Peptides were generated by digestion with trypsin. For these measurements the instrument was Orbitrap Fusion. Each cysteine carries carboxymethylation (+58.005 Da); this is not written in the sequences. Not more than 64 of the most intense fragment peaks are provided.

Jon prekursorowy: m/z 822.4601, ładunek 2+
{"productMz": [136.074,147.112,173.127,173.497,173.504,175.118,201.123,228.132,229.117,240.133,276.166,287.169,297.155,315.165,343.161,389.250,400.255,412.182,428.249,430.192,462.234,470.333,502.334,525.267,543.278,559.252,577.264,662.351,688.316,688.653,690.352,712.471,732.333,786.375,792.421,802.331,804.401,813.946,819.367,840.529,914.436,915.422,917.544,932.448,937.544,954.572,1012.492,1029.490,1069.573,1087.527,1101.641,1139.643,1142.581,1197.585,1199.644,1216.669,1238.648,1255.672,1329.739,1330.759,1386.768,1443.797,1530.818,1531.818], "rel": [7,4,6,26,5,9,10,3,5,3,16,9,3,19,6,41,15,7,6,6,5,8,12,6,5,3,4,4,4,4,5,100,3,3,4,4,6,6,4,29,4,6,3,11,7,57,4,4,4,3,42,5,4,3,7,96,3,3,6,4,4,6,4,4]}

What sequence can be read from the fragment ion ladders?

The precursor has m/z 822.4601 and charge 2+, which gives a neutral mass of 1642.906 Da.

y ions read from the C-terminal end; the starting point is water plus a proton (19.018):
y1 175.118: +156.100 = R
y2 276.166: +101.048 = T
y3 389.250: +113.084 = L/I
y4 502.334: +113.084 = L/I
y6 712.471: +210.137 = possibly L/I + P
y7 840.529: +128.058 = Q
y8 954.572: +114.043 = N
y9 1101.641: +147.069 = F
y10 1216.669: +115.028 = D
y11 1329.739: +113.070 = L/I
y12 1386.768: +57.029 = G
y13 1443.797: +57.029 = G
y14 1530.818: +87.021 = S
Delta mass, final y ion to intact peptide (MH+): 113.09 = L/I

b ions, from the N-terminus, starting at a proton (1.007):
b2 201.123: +200.116 = possibly L/I + S, or T + V
b 315.165: +114.042 = a gap consistent with N, or G + G
b 428.249: +113.084 = L/I
b 543.278: +115.029 = D
b 690.352: +147.074 = F
b 932.448: +242.096 = possibly N + Q
b 1029.490: +97.042 = P
b 1142.581: +113.091 = L/I
b 1255.672: +113.091 = L/I
Last b -> MH+ - H2O (whole peptide): 370.23 = a gap of unknown composition

Matched peptide: LSGGIDFNQPLIITR. Calculated mass: 1642.904 Da. These steps cannot tell L from I.

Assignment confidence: 99%
Fragment assignments: a2 = 173.13, y1 = 175.12, b2 = 201.12, internal-GGI = 228.13, internal-ID = 229.12, b3-H2O = 240.13, y2 = 276.17, a4 = 287.17, b4-H2O = 297.16, b4 = 315.17, internal-GGID = 343.16, y3 = 389.25, a5 = 400.26, b5 = 428.25, y4 = 502.33, b6-H2O = 525.27, b6 = 543.28, a7 = 662.35, b7 = 690.35, y6 = 712.47, b8-H2O = 786.38, precursor-NH3 2+ = 813.95, y7 = 840.53, b9-H2O = 914.44, b9-NH3 = 915.42, b9 = 932.45, y8-NH3 = 937.54, y8 = 954.57, b10 = 1029.49, y9 = 1101.64, b11 = 1142.58, y10-NH3 = 1199.64, y10 = 1216.67, b12-NH3 = 1238.65, b12 = 1255.67, y11 = 1329.74, y12 = 1386.77, y13 = 1443.80, y14 = 1530.82, y14 iso1 = 1531.82